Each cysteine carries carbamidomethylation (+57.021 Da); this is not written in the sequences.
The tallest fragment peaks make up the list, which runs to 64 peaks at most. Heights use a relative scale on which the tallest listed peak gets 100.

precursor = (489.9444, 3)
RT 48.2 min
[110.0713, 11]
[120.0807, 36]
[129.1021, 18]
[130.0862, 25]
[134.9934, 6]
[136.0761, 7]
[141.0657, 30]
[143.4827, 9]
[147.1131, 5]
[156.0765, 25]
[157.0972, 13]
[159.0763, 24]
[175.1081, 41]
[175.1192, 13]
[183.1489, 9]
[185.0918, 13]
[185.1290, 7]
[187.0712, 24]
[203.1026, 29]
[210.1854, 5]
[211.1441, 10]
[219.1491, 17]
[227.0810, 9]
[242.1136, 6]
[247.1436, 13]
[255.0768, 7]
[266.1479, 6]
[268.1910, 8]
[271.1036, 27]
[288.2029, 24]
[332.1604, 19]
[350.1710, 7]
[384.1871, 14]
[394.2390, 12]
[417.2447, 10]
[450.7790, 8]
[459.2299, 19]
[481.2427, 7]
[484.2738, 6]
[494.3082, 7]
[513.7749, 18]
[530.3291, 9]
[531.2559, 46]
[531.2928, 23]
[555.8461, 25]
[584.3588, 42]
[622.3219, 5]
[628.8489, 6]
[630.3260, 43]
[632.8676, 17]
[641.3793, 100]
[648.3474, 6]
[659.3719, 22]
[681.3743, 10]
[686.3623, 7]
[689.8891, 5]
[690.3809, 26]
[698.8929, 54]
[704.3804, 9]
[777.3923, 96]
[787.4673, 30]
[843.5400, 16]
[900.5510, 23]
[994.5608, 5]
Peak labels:
641.3793 y_11++
698.8929 y_12++
584.3588 y_10++
787.4673 y_6
690.3809 y_12-NH3++
555.8461 y_9++
159.0763 a_2
187.0712 b_2
288.2029 y_2
900.5510 y_7
659.3719 y_5
632.8676 y_11-NH3++
175.1192 y_1
394.2390 y_6++
417.2447 y_3
530.3291 y_4
450.7790 y_7++
689.8891 y_12-H2O++
Peptide matches:
- ADNGPIIKQ[+0.9840]LEIR, probability 99%
Mods: deamidation on Q9 | Calculated monoisotopic mass: 1466.8093 Da | Precursor mass error: +1.4 ppm | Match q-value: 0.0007 | Organism: Caenorhabditis elegans | Precursor neutral mass: 1466.811 Da | Residues the ladder does not order: P5-I6

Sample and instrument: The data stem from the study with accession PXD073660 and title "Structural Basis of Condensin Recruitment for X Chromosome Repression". Source species: Caenorhabditis elegans. Conditions of this sample: treatment: BS3 cross-linking; dose: 0.5 mM BS3; extract: in-gel trypsin digest of cross-linked bands. Protease: trypsin. MS used: Orbitrap Ascend.